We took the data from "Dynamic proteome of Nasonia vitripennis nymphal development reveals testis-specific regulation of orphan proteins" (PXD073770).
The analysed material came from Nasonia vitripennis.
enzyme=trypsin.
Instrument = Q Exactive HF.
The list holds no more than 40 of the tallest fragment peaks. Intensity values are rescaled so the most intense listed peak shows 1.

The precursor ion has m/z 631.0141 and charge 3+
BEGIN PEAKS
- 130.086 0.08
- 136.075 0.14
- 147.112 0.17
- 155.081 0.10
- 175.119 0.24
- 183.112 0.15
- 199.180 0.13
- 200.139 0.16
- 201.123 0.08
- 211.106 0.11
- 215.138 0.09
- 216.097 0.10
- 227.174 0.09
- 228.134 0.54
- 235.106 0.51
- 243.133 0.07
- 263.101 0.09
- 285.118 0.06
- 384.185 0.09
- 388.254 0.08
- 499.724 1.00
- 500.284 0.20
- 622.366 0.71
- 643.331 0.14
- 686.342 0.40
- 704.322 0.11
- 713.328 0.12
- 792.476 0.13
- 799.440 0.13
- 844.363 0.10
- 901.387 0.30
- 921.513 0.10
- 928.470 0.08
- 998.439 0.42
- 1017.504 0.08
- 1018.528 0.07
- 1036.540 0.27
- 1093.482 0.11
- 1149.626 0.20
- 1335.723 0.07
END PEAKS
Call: LNISQSVIDEGIPHLQK [0.99]
Calculated monoisotopic mass: 1890.0211 Da | Backbone bonds with an ion: 9 of 16 | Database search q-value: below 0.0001 | Organism: Nasonia vitripennis | Neutral mass: 1890.020 Da
Fragment matches:
147.112	y_1
388.254	y_3
622.366	y_5
792.476	y_7
921.513	y_8
1036.540	y_9
1149.626	y_10
1335.723	y_12
228.134	b_2
130.086	y_1-17
1018.528	y_9-18
211.106	b_2-17
200.139	a_2
Apparently also in the isolation window: DPTKDFPYEIGEPIDR/3 at m/z 631.31, with y_1 175.119, y_4 500.284, y_6 686.342, b_6 704.322, y_8 928.470, b_9 1093.482